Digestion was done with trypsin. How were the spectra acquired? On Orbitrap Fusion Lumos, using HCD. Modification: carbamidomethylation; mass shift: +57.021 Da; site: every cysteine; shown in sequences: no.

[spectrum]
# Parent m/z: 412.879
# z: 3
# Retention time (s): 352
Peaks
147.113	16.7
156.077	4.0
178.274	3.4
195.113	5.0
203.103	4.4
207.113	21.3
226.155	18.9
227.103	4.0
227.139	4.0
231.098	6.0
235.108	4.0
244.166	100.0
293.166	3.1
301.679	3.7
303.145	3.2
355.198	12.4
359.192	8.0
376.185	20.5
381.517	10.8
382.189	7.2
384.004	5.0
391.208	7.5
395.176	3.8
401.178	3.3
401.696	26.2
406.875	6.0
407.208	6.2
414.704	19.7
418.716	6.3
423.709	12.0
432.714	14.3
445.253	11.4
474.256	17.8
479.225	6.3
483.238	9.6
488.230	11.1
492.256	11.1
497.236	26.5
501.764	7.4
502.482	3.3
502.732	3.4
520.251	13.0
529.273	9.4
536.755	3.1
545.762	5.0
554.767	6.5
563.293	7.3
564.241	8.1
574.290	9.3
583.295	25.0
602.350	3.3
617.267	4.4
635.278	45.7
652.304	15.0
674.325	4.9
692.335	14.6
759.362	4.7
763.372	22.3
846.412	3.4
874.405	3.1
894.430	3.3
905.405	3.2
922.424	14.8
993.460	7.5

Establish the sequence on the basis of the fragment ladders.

The precursor at m/z 412.879 with charge 3+ has a neutral mass of 1235.615 Da.

y ladder, read from the C-terminal end, beginning with water plus a proton (19.018):
y1 147.113: +128.095 = K
y2 244.166: +97.053 = P
y4 474.256: +230.090 = maybe E + T, or M + V; order not shown
y5 602.350: +128.094 = K
From the final y ion to the full peptide (MH+): 634.27 = a gap, left open

b-ion series, N-terminus onward, starting at 1.007 (a proton):
b2 235.108: +234.101 = maybe A + Y, or F + S, or H + P; order not shown
b3 391.208: +156.100 = R
b4 520.251: +129.043 = E
b5 635.278: +115.027 = D
b6 763.372: +128.094 = K
b8 993.460: +230.088 = maybe E + T; order not shown
Gap from the last b ion to MH+ - H2O: 225.15 = maybe K + P; order not shown

So far the sequence reads [234.101]REDK[230.088]PK, with masses in place of the unread parts.

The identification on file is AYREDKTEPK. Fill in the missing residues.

AY weighs 234.100, for the gap of 234.101.
TE weighs 230.090, for the gap of 230.088.
The whole peptide comes to 1235.615 Da, against 1235.615 measured.

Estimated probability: 99%
Annotation:
  147.113 y1
  244.166 y2
  474.256 y4
  602.350 y5
  301.679 y5^2
  359.192 y6^2
  423.709 y7^2
  501.764 y8^2
  583.295 y9^2
  235.108 b2
  391.208 b3
  520.251 b4
  635.278 b5
  763.372 b6
  382.189 b6^2
  432.714 b7^2
  993.460 b8
  497.236 b8^2
  545.762 b9^2
  226.155 y2-18
  227.139 y2-17
  355.198 y3-18
  293.166 y5-17^2
  414.704 y7-18^2
  574.290 y9-18^2
  617.267 b5-18
  488.230 b8-18^2
  536.755 b9-18^2
  207.113 a2
  492.256 a4
  406.875 precursor-18^3
  407.208 precursor-17^3
  203.103 int(TE-28)
  227.103 int(EP)
  231.098 int(TE)
  401.178 int(RED)
  529.273 int(REDK)
  564.241 int(YRED)